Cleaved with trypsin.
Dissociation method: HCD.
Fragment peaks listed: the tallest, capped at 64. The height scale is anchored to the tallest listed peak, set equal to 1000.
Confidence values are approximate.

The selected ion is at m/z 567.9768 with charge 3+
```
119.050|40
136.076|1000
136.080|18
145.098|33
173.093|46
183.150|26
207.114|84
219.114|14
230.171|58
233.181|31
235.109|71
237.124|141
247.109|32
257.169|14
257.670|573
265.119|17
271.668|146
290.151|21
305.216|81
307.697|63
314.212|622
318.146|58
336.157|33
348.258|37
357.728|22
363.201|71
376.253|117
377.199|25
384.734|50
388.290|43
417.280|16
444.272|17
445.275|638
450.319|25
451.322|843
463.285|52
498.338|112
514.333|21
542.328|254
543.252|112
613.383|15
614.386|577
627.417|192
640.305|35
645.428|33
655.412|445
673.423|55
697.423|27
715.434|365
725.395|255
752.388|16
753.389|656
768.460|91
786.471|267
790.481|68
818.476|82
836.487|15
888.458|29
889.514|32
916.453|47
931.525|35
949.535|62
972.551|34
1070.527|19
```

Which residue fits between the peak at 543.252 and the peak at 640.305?
Gap: 97.053 | Match: proline (P) | Residue mass: 97.053

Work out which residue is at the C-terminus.
K, lysine.

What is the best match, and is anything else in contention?
1. [+304.2071]-AS[+79.9663]PLYATYK[+304.2071] [99%]

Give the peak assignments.
  136.076 Y immonium
  451.322 y1
  753.389 b4
  445.275 b2-H3PO4
  614.386 y2
  655.412 b4-H3PO4
  715.434 y3
  786.471 y4
  725.395 a4
  542.328 b3-H3PO4
  237.124 internal-TY-CO
  376.253 b1
  543.252 b2
  768.460 y4-H2O
  207.114 internal-YA-CO
  818.476 b5-H3PO4
  305.216 intact tag
  235.109 internal-YA
  307.697 y2++
  949.535 y5
  318.146 internal-YAT-H2O
  384.734 y4-H2O++
  916.453 b5
  173.093 internal-AT
  348.258 a1
  931.525 y5-H2O
  640.305 b3
  145.098 internal-AT-CO
  336.157 internal-YAT
  247.109 internal-TY-H2O
  889.514 b6-H3PO4
  888.458 a5
  697.423 y3-H2O
  1070.527 b7-H2O
  265.119 internal-TY

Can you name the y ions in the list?
y1, y2, y3, y4 and y5.

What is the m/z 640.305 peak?
At m/z 640.305 the ion is b3, which denotes the first 3 residues (ASP), charge 1+.

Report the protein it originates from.
Brain-enriched guanylate kinase-associated protein (Begain, Q68EF6), residues 472 to 480.

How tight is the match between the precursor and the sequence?
m/z calculated: 567.9751. Resulting error: +2.9 ppm.